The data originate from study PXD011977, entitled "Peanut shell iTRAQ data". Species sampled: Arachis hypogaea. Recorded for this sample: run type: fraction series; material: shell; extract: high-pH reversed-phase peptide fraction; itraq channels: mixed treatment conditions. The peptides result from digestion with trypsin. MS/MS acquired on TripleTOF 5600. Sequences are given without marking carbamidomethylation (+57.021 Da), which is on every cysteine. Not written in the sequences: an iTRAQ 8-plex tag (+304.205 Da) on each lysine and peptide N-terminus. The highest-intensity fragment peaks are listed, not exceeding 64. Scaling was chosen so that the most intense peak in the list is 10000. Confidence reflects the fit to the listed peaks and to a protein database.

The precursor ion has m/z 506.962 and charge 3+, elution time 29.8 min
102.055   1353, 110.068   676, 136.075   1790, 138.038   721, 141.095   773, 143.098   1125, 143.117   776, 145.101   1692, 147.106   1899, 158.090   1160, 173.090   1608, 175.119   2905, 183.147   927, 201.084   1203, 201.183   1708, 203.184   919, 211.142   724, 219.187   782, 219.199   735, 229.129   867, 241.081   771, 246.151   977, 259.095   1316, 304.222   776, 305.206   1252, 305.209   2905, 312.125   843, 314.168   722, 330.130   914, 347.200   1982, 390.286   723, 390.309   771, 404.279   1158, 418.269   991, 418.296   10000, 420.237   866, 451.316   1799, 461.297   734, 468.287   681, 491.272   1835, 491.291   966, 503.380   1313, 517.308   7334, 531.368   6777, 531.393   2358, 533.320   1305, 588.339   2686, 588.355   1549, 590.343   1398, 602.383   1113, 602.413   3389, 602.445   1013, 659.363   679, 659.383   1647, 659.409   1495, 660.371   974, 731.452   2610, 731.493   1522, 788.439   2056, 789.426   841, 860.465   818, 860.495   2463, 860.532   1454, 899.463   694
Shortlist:
1) LLAEEAAGLTAR [almost certain, 99%]
Modifications: only the fixed ones
Cleavages seen: 8 of 11
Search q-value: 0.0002
Identified fragments:
102.055   1353 imm(E), 110.068   676 ?, 136.075   1790 ?, 138.038   721 ?, 141.095   773 ?, 143.098   1125 ?, 143.117   776 ?, 145.101   1692 ?, 147.106   1899 ?, 158.090   1160 y1-NH3, 173.090   1608 ?, 175.119   2905 y1, 183.147   927 ?, 201.084   1203 ?, 201.183   1708 ?, 203.184   919 ?, 211.142   724 ?, 219.187   782 ?, 219.199   735 ?, 229.129   867 y2-NH3, 241.081   771 ?, 246.151   977 ?, 259.095   1316 ?, 304.222   776 ?, 305.206   1252 ?, 305.209   2905 intact tag, 312.125   843 ?, 314.168   722 int(LAE), 330.130   914 int(AEE), 347.200   1982 y3, 390.286   723 ?, 390.309   771 a1, 404.279   1158 ?, 418.269   991 ?, 418.296   10000 b1, 420.237   866 ?, 451.316   1799 ?, 461.297   734 ?, 468.287   681 ?, 491.272   1835 ?, 491.291   966 ?, 503.380   1313 a2, 517.308   7334 y5, 531.368   6777 ?, 531.393   2358 ?, 533.320   1305 ?, 588.339   2686 y6, 588.355   1549 ?, 590.343   1398 ?, 602.383   1113 ?, 602.413   3389 b3, 602.445   1013 ?, 659.363   679 ?, 659.383   1647 y7, 659.409   1495 ?, 660.371   974 ?, 731.452   2610 b4, 731.493   1522 ?, 788.439   2056 y8, 789.426   841 ?, 860.465   818 ?, 860.495   2463 b5, 860.532   1454 ?, 899.463   694 y9-H2O